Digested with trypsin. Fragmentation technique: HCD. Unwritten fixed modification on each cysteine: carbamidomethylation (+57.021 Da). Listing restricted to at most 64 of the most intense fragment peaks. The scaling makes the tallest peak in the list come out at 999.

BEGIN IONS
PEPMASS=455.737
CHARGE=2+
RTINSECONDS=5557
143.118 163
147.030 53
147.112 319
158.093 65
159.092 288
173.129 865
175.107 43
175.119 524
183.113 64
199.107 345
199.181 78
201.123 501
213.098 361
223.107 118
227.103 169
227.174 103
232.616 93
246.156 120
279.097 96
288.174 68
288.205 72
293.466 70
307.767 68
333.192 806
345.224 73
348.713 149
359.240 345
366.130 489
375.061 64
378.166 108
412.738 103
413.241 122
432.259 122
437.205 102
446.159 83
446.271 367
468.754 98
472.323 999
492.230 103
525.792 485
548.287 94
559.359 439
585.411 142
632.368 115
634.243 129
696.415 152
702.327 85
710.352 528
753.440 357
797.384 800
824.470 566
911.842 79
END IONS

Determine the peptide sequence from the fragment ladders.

Precursor m/z 455.737, charge 2+, neutral mass 909.459 Da.

We read the y series from the C-terminus, starting from water plus a proton (19.018):
y1 147.112: +128.094 = K
y2 333.192: +186.080 = W
y3 432.259: +99.067 = V
y5 710.352: +278.093 = tentatively D + Y, or F + M, or M + M(+15.99), order unknown
y6 797.384: +87.032 = S
Subtract the last y ion from the whole peptide (MH+): 113.08 = L/I

These singly charged ions give only part of the sequence: LS[278.093 Da]VWK. L = Leu or Ile.

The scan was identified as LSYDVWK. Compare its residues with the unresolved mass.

YD weighs 278.090, for the gap of 278.093.
Whole peptide: calculated 909.460 Da, measured 909.459.

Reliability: 0.98
Matched peaks: 147.112 = y1 +K; 333.192 = y2 +W; 432.259 = y3 +V; 710.352 = y5 +YD; 797.384 = y6 +S; 201.123 = b2 +LS; 183.113 = b2-18; 173.129 = a2; 366.130 = internal-SYD; 378.166 = internal-YDV; 159.092 = W immonium
Probable co-eluting peptide: LSLPEAGHLTGLR/3 at m/z 455.26, with 175.119 = y1; 288.205 = y2; 345.224 = y3; 446.271 = y4; 559.359 = y5; 696.415 = y6; 753.440 = y7; 824.470 = y8